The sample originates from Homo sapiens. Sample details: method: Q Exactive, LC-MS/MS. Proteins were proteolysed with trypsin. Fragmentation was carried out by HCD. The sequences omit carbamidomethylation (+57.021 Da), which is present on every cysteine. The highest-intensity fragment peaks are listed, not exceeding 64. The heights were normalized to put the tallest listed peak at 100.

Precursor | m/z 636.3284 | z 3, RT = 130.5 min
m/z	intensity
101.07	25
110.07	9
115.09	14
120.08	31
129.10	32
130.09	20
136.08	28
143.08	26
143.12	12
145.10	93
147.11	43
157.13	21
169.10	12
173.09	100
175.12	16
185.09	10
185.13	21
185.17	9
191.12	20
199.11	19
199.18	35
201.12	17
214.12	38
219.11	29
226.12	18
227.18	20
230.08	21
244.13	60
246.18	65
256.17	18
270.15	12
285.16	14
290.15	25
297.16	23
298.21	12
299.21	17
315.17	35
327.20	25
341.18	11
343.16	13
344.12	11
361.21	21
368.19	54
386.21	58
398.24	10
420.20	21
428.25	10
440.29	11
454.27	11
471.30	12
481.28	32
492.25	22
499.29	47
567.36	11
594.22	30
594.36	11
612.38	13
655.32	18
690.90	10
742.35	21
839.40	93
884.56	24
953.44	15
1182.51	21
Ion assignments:
ion	m/z
AA-28 internal	115.09
y1-18	129.10
y1-17	130.09
imm(Y)	136.08
AA internal	143.08
a2	145.10
y1	147.11
AI-28 internal	157.13
b2	173.09
PS internal	185.09
AI internal	185.13
II-28 internal	199.18
AAA internal	214.12
b3-18	226.12
II internal	227.18
N[Deamidated]N internal	230.08
b3	244.13
y2	246.18
AAI internal	256.17
AAAA internal	285.16
b4-18	297.16
AII internal	298.21
b4	315.17
AAAI internal	327.20
LN[Deamidated]N internal	343.16
N[Deamidated]NN internal	344.12
y3	361.21
b5-18	368.19
b5	386.21
y7^2	420.20
a6	471.30
b6-18	481.28
y4	492.25
b6	499.29
PSYMD internal	594.22
b7-18	594.36
b7	612.38
y5	655.32
y6	742.35
y7	839.40
y8	953.44
y10	1182.51
Hits:
#1 TAAAAIILN[Deamidated]NNPSYMDVK, 0.50
#2 TAAAAIILNN[Deamidated]NPSYMDVK, 0.45
The doubt is over which residue is modified.
From protein: Microsomal triglyceride transfer protein large subunit (MTTP, P55157)
Position in protein: 541-558
Organism: Homo sapiens